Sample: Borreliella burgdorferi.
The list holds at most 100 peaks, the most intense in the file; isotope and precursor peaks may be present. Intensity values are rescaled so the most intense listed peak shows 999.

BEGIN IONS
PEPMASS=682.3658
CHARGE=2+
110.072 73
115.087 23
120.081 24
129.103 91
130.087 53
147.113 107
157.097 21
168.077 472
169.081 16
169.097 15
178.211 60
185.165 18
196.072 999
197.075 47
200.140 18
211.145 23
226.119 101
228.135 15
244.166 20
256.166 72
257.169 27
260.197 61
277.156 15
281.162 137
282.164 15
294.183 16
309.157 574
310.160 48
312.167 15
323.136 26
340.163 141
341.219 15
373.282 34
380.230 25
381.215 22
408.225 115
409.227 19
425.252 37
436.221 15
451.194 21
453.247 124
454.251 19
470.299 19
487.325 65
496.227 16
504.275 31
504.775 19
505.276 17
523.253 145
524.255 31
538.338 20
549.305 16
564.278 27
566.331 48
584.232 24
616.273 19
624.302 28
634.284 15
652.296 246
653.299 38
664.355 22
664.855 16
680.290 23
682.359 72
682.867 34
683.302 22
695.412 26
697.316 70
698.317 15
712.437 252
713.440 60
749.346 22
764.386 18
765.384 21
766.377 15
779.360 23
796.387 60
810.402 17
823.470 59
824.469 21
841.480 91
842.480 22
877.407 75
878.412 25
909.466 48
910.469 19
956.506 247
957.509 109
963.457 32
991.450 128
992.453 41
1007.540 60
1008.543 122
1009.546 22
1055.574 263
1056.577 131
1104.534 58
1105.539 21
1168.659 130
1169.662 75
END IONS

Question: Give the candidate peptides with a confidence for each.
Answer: KN[+0.9840]KN[+0.9840]FDQNLLK (90%)

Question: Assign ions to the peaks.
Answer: b8 at 991.45, y1 at 147.11, b2-H2O at 226.12, y1-H2O at 129.10, b7 at 877.41, precursor 2+ at 682.36, y4 at 487.33, y2 at 260.20, b9 at 1104.53, y1-NH3 at 130.09, b8 13C at 992.45, y3 at 373.28, precursor 2+ 13C at 682.87, a8 at 963.46, b7 13C at 878.41, imm(F) at 120.08, b6 at 749.35, b9 13C at 1105.54, y4-NH3 at 470.30, b8 2+ at 496.23, int NLL at 341.22

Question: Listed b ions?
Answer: b6, b7, b8 and b9.

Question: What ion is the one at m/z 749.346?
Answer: m/z 749.346 corresponds to b6, i.e. the first 6 residues (KNKNFD), charge 1+.

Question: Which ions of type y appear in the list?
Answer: y1, y2, y3 and y4.